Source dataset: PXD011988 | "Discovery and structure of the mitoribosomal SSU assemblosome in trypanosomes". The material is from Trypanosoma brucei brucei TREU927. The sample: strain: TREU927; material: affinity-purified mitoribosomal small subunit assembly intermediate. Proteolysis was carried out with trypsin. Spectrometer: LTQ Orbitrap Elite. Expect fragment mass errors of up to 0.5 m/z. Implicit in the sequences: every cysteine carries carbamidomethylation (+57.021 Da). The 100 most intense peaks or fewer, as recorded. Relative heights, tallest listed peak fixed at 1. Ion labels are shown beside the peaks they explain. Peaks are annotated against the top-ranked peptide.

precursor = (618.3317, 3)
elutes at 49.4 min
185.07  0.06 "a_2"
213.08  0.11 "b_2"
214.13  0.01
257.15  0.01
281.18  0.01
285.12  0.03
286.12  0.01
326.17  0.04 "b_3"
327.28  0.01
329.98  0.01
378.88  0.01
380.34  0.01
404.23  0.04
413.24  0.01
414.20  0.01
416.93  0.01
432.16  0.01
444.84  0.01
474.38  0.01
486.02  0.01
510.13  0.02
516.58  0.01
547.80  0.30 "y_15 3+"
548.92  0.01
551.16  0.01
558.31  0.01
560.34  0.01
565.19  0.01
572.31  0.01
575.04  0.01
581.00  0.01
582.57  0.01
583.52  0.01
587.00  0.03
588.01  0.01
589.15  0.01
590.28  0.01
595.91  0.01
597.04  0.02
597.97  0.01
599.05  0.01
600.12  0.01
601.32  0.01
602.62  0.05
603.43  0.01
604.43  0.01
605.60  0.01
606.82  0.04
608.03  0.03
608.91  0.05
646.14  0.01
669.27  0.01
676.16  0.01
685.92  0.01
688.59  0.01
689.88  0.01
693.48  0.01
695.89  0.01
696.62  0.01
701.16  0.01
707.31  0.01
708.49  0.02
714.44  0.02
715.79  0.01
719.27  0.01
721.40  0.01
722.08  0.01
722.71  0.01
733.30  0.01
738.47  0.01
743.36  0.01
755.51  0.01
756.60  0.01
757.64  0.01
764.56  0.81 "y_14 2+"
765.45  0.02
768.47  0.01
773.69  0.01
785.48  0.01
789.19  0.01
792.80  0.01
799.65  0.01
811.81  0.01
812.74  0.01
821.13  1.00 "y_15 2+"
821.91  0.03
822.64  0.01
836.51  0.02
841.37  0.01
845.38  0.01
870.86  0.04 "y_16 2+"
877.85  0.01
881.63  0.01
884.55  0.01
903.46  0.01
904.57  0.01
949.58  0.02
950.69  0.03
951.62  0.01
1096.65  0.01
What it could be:
1. LVLPDNVAFVSAVDHEK - fairly confident, 90%
PTMs: none; Elemental formula: C84H133N21O26; Monoisotopic mass: 1851.9731 Da; Mass error: +0.1 ppm; Bond coverage: 3 of 16; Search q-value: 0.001; From protein: Treble clef zinc finger domain-containing protein (TB927.1.1730, Q4GZ46); Species: Trypanosoma brucei; Order not fixed by the main ion series: P4-K17